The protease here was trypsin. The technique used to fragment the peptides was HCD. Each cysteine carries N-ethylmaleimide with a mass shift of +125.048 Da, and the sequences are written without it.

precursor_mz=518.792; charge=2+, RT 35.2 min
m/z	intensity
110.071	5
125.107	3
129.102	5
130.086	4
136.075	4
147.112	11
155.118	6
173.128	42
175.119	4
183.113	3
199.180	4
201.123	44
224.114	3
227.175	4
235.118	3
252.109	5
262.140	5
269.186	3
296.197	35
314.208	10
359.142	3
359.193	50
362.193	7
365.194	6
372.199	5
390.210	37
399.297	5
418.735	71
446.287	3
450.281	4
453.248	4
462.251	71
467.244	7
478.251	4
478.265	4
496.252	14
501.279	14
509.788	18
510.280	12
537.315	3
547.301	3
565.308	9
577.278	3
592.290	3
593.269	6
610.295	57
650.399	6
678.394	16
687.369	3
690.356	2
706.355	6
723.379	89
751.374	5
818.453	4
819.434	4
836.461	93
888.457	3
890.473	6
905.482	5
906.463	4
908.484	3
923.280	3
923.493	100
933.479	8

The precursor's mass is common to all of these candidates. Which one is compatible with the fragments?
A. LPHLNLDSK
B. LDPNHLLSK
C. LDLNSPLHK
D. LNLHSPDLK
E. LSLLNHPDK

E: LSLLNHPDK. Number of matched b and y ions: 4 for A, 6 for B, 4 for C, 5 for D and 15 for E.

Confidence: confident, 99%
Explained peaks: imm. H 110.071, y1-H2O 129.102, y1-NH3 130.086, y1 147.112, a2 173.128, b2-H2O 183.113, internal LL-CO 199.180, b2 201.123, internal NH-CO 224.114, internal LL 227.175, internal HP 235.118, internal NH 252.109, y2 262.140, b3-H2O 296.197, b3 314.208, y3 359.193, y6++ 362.193, internal LNH 365.194, y7++ 418.735, y8-H2O++ 453.248, y8++ 462.251, y4 496.252, prec-H2O++ 509.788, prec-NH3++ 510.280, y5-NH3 593.269, y5 610.295, a6 650.399, b6 678.394, y6-NH3 706.355, y6 723.379, y7-H2O 818.453, y7-NH3 819.434, y7 836.461, b8 890.473, y8-H2O 905.482, y8-NH3 906.463, y8 923.493